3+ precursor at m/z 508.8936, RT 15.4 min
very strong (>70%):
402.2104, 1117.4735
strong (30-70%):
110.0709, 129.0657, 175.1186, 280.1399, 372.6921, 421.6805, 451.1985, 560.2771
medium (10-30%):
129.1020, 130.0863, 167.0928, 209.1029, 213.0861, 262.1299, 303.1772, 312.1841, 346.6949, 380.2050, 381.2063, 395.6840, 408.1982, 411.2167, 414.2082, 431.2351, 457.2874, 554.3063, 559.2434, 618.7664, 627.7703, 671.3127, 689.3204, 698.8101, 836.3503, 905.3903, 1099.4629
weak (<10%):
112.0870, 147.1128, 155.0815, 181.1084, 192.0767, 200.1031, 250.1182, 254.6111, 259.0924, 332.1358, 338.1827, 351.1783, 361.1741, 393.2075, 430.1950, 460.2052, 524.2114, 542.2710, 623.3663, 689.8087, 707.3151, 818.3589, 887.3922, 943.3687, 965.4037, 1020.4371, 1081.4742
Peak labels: 175.1186 (y1 +R); 303.1772 (y2 +Q); 431.2351 (y3 +Q); 560.2771 (y4 +Q(deam)); 689.3204 (y5 +E); 818.3589 (y6 +E); 905.3903 (y7 +S); 1117.4735 (y9 +PD); 559.2434 (y9 2+); 627.7703 (y10 2+ +H); 698.8101 (y12 2+ +AA); 129.0657 (b2 +GA); 200.1031 (b3 +A); 408.1982 (b5 +AH); 707.3151 (b8 +PDS); 836.3503 (b9 +E); 965.4037 (b10 +E); 414.2082 (y3-NH3); 542.2710 (y4-H2O); 671.3127 (y5-H2O); 887.3922 (y7-H2O); 1099.4629 (y9-H2O); 618.7664 (y10-H2O 2+); 689.8087 (y12-H2O 2+); 380.2050 (a5); 181.1084 (AH-CO internal); 209.1029 (AH internal); 213.0861 (PD internal); 259.0924 (EE internal); 280.1399 (AAH internal); 351.1783 (AAAH internal); 110.0709 (imm. H); 112.0870 (imm. R-NH3)
Rank 1: GAAAHPDSEEQ(deam)QQR
Probability correct: 98%
Mods: deamidation on Q11 | Monoisotopic mass: 1523.6601 Da | Cleavages seen: 11 of 13 | Protein: Talin-1 (TLN1, Q9Y490) | Protein's organism: Homo sapiens | Measured neutral mass: 1523.659 Da

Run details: The specimen is from Homo sapiens. Recorded for this sample: clinical group: histologically normal; time: adult; material: platelets; extract: SDS-PAGE gel protein fractionation; method: gel fractionation, LTQ Orbitrap Elite; fraction: 19. Enzyme used for proteolysis: trypsin. Fragment ions were generated by HCD.